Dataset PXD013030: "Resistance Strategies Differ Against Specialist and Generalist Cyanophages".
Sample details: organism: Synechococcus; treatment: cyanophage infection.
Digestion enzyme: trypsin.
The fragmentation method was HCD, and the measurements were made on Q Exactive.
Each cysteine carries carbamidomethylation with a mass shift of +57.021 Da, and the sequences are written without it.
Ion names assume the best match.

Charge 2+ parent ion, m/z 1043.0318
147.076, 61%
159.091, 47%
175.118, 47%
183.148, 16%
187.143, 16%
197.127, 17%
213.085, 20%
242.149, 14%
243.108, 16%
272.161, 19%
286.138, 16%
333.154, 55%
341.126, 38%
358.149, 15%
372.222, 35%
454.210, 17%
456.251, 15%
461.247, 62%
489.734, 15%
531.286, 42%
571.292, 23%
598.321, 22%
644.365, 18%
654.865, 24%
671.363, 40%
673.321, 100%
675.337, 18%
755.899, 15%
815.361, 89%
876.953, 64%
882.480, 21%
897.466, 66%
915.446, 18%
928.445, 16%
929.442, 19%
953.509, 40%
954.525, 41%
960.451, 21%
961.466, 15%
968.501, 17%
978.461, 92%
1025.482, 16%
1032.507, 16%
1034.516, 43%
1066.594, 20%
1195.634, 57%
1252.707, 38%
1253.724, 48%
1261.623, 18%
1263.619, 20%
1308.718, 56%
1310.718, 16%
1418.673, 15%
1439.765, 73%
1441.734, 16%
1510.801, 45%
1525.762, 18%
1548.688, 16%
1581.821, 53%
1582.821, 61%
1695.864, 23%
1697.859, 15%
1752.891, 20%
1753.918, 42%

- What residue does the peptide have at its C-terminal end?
  Q, glutamine.

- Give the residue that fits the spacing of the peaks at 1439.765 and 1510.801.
  The step is 71.036; alanine (A) has residue mass 71.037 and matches it.

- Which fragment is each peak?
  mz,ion
147.076,y1+
159.091,imm. W
243.108,int ANG
333.154,y2+
358.149,int NGW
456.251,b4+
598.321,b11++
654.865,b12++
755.899,b14++
876.953,b17++
882.480,b8+
953.509,b9+
961.466,b18-NH3++
1034.516,precursor-NH3++
1066.594,b10+
1195.634,b11+
1308.718,b12+
1439.765,b13+
1510.801,b14+
1581.821,b15+
1582.821,b15+ isotope
1695.864,b16+
1752.891,b17+

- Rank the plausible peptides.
  RLGELNAQALELMAANGWQ
Est. probability: 0.99